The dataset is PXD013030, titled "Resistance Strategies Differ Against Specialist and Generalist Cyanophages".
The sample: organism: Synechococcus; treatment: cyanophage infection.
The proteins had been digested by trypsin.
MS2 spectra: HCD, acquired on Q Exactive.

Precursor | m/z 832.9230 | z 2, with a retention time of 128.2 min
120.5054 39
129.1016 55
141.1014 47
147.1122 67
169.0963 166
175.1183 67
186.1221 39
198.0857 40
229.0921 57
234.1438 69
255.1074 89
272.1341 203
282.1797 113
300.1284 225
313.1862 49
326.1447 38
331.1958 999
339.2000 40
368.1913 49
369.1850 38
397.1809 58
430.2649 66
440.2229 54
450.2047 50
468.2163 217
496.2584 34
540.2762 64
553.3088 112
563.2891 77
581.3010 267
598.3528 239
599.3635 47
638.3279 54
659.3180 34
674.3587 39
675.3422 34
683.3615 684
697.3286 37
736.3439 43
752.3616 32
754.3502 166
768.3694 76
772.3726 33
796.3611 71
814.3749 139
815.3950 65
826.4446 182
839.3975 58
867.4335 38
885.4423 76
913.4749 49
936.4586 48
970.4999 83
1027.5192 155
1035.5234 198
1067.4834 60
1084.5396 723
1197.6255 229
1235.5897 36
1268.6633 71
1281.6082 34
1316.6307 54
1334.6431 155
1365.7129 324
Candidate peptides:
#1 GGGGAPAIGGGSPMPAVPSK - near certain
Modified residues: none
Elemental formula: C71H117N21O23S
Theoretical neutral mass: 1663.8352 Da
Error: -2.2 ppm
Share of listed intensity explained: 80%
Bond coverage: 14 of 19
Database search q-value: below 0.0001
Precursor neutral mass: 1663.831 Da
Order not fixed by the main ion series: P13-M14, P15-A16
Peak identities:
| m/z | ion |
|---|---|
| 129.1016 | y1-H2O |
| 141.1014 | internal-AP-CO |
| 147.1122 | y1 |
| 169.0963 | internal-AP |
| 229.0921 | b4 |
| 234.1438 | y2 |
| 272.1341 | a5 |
| 282.1797 | internal-PAI |
| 300.1284 | b5 |
| 313.1862 | y3-H2O |
| 331.1958 | y3 |
| 339.2000 | internal-PAIG |
| 369.1850 | a6 |
| 397.1809 | b6 |
| 430.2649 | y4 |
| 440.2229 | a7 |
| 450.2047 | b7-H2O |
| 468.2163 | b7 |
| 496.2584 | internal-PMPAV |
| 553.3088 | a8 |
| 563.2891 | b8-H2O |
| 581.3010 | b8 |
| 598.3528 | y6 |
| 638.3279 | b9 |
| 674.3587 | y15-H2O(2+) |
| 683.3615 | y15(2+) |
| 752.3616 | b11 |
| 826.4446 | y8 |
| 839.3975 | b12 |
| 913.4749 | y9 |
| 970.4999 | y10 |
| 1027.5192 | y11 |
| 1067.4834 | b14 |
| 1084.5396 | y12 |
| 1197.6255 | y13 |
| 1268.6633 | y14 |
| 1316.6307 | b17-H2O |
| 1334.6431 | b17 |
| 1365.7129 | y15 |